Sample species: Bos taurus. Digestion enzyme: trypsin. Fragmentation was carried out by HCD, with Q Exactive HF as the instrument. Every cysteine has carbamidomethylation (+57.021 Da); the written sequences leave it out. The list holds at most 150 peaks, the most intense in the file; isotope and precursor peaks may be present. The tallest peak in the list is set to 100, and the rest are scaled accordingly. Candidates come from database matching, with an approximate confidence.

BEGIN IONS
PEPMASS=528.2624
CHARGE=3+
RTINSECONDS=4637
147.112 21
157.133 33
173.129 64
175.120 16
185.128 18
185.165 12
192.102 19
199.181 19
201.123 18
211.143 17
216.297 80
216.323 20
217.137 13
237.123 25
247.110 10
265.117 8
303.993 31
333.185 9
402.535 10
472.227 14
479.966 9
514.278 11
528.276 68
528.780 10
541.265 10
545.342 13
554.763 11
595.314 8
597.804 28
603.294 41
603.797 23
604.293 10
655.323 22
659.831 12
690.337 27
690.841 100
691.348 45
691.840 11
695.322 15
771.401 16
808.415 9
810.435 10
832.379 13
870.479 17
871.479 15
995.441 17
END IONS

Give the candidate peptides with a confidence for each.
YTLPLYHAMMAGSK (prob. 0.99)

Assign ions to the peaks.
603.294 (y11^2), 237.123 (a2), 603.797 (y11^2 13C), 147.112 (y1), 995.441 (y9), 695.322 (y7), 832.379 (y8), 659.831 (y12^2), 554.763 (y10^2), 247.110 (b2-H2O), 265.117 (b2)

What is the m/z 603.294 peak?
m/z 603.294 is identified as y11^2, representing the last 11 residues (PLYHAMMAGSK), charge 2+.